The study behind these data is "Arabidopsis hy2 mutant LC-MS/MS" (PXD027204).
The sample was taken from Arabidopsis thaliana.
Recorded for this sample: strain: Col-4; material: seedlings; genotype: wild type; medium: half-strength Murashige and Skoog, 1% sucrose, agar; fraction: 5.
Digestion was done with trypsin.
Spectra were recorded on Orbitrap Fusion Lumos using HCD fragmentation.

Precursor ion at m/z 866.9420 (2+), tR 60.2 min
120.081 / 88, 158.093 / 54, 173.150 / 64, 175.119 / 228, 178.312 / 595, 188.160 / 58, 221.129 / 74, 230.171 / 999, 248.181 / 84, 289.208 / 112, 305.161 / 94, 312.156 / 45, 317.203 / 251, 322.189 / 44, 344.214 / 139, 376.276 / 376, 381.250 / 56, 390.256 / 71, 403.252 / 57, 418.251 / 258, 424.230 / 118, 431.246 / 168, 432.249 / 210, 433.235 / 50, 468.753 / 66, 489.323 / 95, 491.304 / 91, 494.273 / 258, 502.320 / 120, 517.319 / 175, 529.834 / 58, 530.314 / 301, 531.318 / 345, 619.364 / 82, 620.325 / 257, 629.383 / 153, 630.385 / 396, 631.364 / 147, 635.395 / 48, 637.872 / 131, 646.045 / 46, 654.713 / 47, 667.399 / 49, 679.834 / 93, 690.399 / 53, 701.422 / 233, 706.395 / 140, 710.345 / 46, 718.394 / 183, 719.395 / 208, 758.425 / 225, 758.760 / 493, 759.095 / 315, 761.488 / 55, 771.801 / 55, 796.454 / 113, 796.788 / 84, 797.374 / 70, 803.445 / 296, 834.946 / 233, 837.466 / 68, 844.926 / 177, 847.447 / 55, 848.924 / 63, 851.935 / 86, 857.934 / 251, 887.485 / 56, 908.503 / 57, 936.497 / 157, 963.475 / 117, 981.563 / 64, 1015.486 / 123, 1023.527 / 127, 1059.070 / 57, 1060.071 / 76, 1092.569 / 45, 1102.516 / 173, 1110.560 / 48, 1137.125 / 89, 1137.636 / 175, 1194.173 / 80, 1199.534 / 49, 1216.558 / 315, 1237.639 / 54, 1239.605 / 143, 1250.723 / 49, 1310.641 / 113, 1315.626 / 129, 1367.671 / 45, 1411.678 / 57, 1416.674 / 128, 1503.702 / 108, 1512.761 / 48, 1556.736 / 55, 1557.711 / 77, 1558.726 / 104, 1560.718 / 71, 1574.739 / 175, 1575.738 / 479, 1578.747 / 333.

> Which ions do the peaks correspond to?
175.119: y1 +R, 322.189: y2 +F, 494.273: y4 +AT, 710.345: y6 +SE, 797.374: y7 +S, 1015.486: y9 +FA, 1102.516: y10 +S, 1216.558: y11 +N, 1315.626: y12 +V, 1416.674: y13 +T, 317.203: b1 +(tmt)-S, 418.251: b2 +T, 517.319: b3 +V, 631.364: b4 +N, 718.394: b5 +S, 936.497: b7 +FA, 1023.527: b8 +S, 1110.560: b9 +S, 1239.605: b10 +E, 1310.641: b11 +A, 1411.678: b12 +T, 158.093: y1-NH3, 305.161: y2-NH3, 1199.534: y11-NH3, 847.447: b6-H2O, 289.208: a1, 390.256: a2, 489.323: a3, 690.399: a5, 908.503: a7, 857.934: precursor-H2O++, 120.081: immonium F, 230.171: whole tag

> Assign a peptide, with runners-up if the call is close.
{"(tmt)-STVNSFASSEATFR": 0.99}
Apparently also in the isolation window: (tmt)-SSK(tmt)PVTTDNSEK(tmt)PVDIIC(cam)PSQDK(tmt) (4+, m/z 866.23): 376.276: y1, 491.304: y2, 619.364: y3, 706.395: y4, 761.488: b3, 803.445: y5, 963.475: y6